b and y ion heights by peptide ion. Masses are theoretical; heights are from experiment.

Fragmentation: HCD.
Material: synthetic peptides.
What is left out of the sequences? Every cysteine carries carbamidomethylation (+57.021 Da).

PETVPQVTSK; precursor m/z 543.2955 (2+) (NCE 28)
mz:659.372 | height:100 | id:y6
mz:859.488 | height:52 | id:y8
mz:227.103 | height:47 | id:b2
mz:147.113 | height:32 | id:y1
mz:427.219 | height:25 | id:b4
mz:328.150 | height:25 | id:b3
mz:234.145 | height:21 | id:y2
mz:988.531 | height:19 | id:y9
mz:335.193 | height:7 | id:y3

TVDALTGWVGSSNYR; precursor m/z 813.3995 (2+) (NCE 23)
mz:683.311 | height:100 | id:y6
mz:1126.528 | height:83 | id:y10
mz:1025.480 | height:79 | id:y9
mz:782.379 | height:62 | id:y7
mz:387.187 | height:35 | id:b4
mz:968.458 | height:31 | id:y8
mz:500.271 | height:20 | id:b5
mz:316.150 | height:18 | id:b3
mz:626.289 | height:17 | id:y5
mz:1239.612 | height:17 | id:y11
mz:943.488 | height:16 | id:b9
mz:844.420 | height:16 | id:b8
mz:601.319 | height:16 | id:b6
mz:201.123 | height:13 | id:b2
mz:1425.676 | height:12 | id:y13
mz:539.257 | height:11 | id:y4
mz:658.341 | height:9 | id:b7
mz:713.341 | height:7 | id:y13 2+
mz:1310.649 | height:6 | id:y12
mz:452.225 | height:5 | id:y3
mz:338.182 | height:4 | id:y2
mz:1000.510 | height:4 | id:b10
mz:175.119 | height:4 | id:y1
mz:620.309 | height:2 | id:y11 2+
mz:655.828 | height:2 | id:y12 2+
mz:1087.542 | height:2 | id:b11
mz:563.767 | height:2 | id:y10 2+
mz:1451.680 | height:1 | id:b14

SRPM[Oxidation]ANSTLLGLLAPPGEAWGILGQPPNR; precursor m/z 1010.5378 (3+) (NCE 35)
mz:175.119 | height:100 | id:y1
mz:794.915 | height:77 | id:y15 2+
mz:483.267 | height:69 | id:y4
mz:1588.823 | height:64 | id:y15
mz:1144.578 | height:46 | id:b11
mz:1137.616 | height:41 | id:y10
mz:951.537 | height:31 | id:y9
mz:1491.770 | height:28 | id:y14
mz:668.347 | height:27 | id:y6
mz:974.472 | height:26 | id:b9
mz:572.793 | height:25 | id:b11 2+
mz:781.432 | height:24 | id:y7
mz:1208.653 | height:24 | id:y11
mz:544.282 | height:20 | id:b10 2+
mz:1394.718 | height:19 | id:y13
mz:1068.549 | height:16 | id:b21 2+
mz:629.335 | height:16 | id:b12 2+
mz:244.140 | height:8 | id:b2

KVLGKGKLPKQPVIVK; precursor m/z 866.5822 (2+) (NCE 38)
mz:555.386 | height:100 | id:y5
mz:147.113 | height:93 | id:y1
mz:246.181 | height:78 | id:y2
mz:824.572 | height:60 | id:b8
mz:359.265 | height:55 | id:y3
mz:908.593 | height:55 | id:y8
mz:589.393 | height:39 | id:b11 2+
mz:341.255 | height:39 | id:b3
mz:526.371 | height:38 | id:b5
mz:1177.778 | height:35 | id:b11
mz:687.453 | height:30 | id:b13 2+